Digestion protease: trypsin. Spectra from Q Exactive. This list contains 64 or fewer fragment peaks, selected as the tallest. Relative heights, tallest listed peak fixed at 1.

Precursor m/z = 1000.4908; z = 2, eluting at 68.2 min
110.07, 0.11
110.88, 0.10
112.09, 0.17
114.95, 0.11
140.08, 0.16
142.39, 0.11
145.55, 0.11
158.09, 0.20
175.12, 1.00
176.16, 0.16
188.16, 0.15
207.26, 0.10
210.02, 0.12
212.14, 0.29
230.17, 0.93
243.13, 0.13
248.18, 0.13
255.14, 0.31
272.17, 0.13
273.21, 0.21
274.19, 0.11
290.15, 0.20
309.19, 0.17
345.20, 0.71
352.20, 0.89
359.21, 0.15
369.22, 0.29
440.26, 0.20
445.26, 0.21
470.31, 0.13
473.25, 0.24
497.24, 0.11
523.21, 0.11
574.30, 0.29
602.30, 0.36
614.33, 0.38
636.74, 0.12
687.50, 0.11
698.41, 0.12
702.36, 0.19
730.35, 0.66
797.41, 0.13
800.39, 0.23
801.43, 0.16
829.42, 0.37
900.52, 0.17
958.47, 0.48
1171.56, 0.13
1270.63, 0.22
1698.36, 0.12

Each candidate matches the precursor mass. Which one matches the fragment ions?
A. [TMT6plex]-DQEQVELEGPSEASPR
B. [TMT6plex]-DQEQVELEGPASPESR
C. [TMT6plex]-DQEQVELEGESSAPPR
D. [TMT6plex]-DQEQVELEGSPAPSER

C. For the b and y ions, the match counts are 11 for A, 10 for B, 14 for C and 10 for D.

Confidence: very high, 99%
Fragment annotation: 175.12 (y1) | 230.17 (cleaved tag) | 352.20 (y3-NH3) | 345.20 (b1) | 730.35 (b4) | 958.47 (b6) | 614.33 (y6) | 829.42 (b5) | 602.30 (b3) | 255.14 (y2-NH3) | 574.30 (a3) | 369.22 (y3) | 473.25 (b2) | 800.39 (y8) | 1270.63 (y12) | 445.26 (a2) | 158.09 (y1-NH3) | 440.26 (y4) | 702.36 (a4) | 112.09 (imm R-NH3) | 801.43 (a5) | 272.17 (y2) | 243.13 (internal EL) | 1171.56 (y11)